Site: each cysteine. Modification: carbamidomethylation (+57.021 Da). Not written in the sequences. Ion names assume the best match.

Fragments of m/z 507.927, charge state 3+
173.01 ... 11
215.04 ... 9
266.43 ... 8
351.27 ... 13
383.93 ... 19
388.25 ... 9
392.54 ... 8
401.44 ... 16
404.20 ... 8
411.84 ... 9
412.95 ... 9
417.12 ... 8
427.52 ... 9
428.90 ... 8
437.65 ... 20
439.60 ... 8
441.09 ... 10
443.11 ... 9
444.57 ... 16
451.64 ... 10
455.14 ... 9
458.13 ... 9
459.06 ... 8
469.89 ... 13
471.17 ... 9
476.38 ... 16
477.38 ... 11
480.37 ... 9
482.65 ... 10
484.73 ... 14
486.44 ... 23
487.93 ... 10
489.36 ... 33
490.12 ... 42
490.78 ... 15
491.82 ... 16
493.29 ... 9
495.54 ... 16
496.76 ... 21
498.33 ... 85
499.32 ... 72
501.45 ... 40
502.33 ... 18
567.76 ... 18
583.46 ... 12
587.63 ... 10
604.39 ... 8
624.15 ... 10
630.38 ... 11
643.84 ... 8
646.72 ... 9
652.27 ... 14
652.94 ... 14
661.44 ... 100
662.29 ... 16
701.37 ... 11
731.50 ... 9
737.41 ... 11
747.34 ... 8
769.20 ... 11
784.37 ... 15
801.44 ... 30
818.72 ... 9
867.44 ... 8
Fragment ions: y3 (388.25); y4 (501.45); y5 (630.38); y6 (731.50); y12 2+ (661.44); b11 2+ (567.76); y4 isotope (502.33)
Candidate sequences:
  SIGHHGDSTELIQK (0.99)
Modified residues: none
Explained intensity: 19%
Bond coverage: 5 of 13
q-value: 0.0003
From protein: Purple acid phosphatase (KP509_26G030500, A0A8T2RJD0)
Location: 261-274
Neutral mass: 1520.759 Da
Residues whose order the peaks leave open: S1-I2, G3-S8, I12-K14

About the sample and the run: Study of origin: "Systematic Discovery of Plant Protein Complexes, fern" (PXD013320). organism=Ceratopteris richardii. Recorded for this sample: run type: fraction series; material: frond extract; extract: native extract, size exclusion chromatography. The peptides result from digestion with trypsin. The experiment used Orbitrap Fusion as its mass spectrometer. Low-resolution MS/MS; allow 0.5 m/z on fragment masses.